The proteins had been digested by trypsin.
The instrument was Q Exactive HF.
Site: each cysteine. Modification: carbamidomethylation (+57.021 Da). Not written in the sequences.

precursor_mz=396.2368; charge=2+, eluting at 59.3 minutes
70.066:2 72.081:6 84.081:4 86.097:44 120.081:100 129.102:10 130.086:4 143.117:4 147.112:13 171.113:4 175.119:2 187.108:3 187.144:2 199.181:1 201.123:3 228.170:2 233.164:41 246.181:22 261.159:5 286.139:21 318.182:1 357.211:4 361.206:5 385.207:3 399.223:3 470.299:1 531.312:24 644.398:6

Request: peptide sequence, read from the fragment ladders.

The precursor appears at m/z 396.2368 with charge 2+; its neutral mass is 790.459 Da.

y ions in order from the C-terminus, measured from water plus a proton (19.018):
y1 147.112: +128.094 = K
y2 246.181: +99.069 = V
y3 361.206: +115.025 = D
y5 531.312: +170.106 = a gap consistent with A + V, or G + L/I
y6 644.398: +113.086 = L/I
Whole peptide (MH+) minus the last y ion: 147.07 = F

b series (read from the N-terminus; start 1.007, a proton):
b2 261.159: +260.152 = a gap consistent with F + L/I
b3 318.182: +57.023 = G

Given the precursor mass, the b ion at 318.182 and the y ion at 361.206 break bonds that are 113.09 apart: L/I

This spectrum was matched to FLGLDVK, which has a computed mass of 790.459 Da. Note that the steps do not separate L from I.

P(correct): 99%
Marked peaks: immonium V = 72.081 | immonium K-NH3 = 84.081 | immonium L/I = 86.097 | immonium F = 120.081 | y1-H2O = 129.102 | y1-NH3 = 130.086 | LG-CO internal = 143.117 | y1 = 147.112 | LG internal = 171.113 | y2-H2O = 228.170 | a2 = 233.164 | y2 = 246.181 | b2 = 261.159 | GLD internal = 286.139 | b3 = 318.182 | y3 = 361.206 | GLDV internal = 385.207 | LGLD internal = 399.223 | y5 = 531.312 | y6 = 644.398